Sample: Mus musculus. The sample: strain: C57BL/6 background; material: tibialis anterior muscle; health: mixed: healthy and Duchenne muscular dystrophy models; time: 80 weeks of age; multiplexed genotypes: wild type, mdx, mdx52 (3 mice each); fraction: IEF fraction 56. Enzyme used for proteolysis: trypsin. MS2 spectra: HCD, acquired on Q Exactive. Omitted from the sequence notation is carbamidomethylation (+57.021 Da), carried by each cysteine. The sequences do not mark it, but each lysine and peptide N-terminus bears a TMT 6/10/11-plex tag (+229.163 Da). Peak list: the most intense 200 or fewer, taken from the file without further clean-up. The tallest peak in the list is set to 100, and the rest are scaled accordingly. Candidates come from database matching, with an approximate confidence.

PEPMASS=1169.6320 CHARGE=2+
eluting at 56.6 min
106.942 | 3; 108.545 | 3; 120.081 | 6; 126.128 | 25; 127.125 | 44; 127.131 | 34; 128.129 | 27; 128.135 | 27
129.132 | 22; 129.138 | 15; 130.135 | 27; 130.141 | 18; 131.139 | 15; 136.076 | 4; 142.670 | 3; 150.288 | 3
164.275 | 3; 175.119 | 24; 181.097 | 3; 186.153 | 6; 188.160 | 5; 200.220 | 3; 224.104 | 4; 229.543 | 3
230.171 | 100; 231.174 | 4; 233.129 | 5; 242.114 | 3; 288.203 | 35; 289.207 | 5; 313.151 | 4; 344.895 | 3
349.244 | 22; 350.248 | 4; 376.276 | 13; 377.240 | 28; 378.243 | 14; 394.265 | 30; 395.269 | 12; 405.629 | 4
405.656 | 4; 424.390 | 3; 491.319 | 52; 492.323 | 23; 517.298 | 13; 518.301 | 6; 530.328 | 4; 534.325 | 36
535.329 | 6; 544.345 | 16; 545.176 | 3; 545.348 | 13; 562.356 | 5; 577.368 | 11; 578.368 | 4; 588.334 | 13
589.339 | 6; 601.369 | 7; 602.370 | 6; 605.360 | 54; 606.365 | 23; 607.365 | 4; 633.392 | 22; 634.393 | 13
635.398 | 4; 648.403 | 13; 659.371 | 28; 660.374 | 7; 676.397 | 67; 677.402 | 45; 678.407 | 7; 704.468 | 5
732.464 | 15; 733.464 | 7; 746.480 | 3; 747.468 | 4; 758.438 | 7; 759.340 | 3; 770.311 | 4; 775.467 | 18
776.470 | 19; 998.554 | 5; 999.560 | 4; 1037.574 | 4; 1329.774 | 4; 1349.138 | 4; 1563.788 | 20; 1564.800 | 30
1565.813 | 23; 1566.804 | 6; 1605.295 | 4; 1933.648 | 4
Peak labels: y_1 +R (175.119); y_2 +L (288.203); y_4 +LE (530.328); y_5 +A (601.369); y_15 (1563.788); b_1 +F (377.240); b_2 +R(cit) (534.325); b_3 +A (605.360); b_4 +A (676.397); b_5 +V (775.467); b_2-NH3 (517.298); b_3-NH3 (588.334); b_4-NH3 (659.371); b_5-NH3 (758.438); b_8-H2O (998.554); a_1 (349.244); a_3 (577.368); a_4 (648.403); a_5 (747.468); internal PSG-H2O (224.104); internal PSG (242.114); internal PSGA (313.151); immonium F (120.081); immonium Y (136.076); intact tag (230.171); tag reporter (126.128); tag reporter (127.125); tag reporter (127.131); tag reporter (128.129); tag reporter (128.135); tag reporter (129.132); tag reporter (129.138); tag reporter (130.135); tag reporter (130.141); tag reporter (131.139); intact tag isotope (231.174); y_2 isotope (289.207); a_1 isotope (350.248); b_1 isotope (378.243); b_2-NH3 isotope (518.301); b_2 isotope (535.329); a_3 isotope (578.368); b_3-NH3 isotope (589.339); b_3 isotope (606.365); b_3 2nd isotope (607.365); b_4-NH3 isotope (660.374); b_4 isotope (677.402); b_4 2nd isotope (678.407); b_8-H2O isotope (999.560); y_15 isotope (1564.800); y_15 2nd isotope (1565.813); y_15 3rd isotope (1566.804)
Leading candidate: FR(cit)AAVPSGASTGIYEALELR
Match probability: 0.40
Precursor neutral mass: 2337.249 Da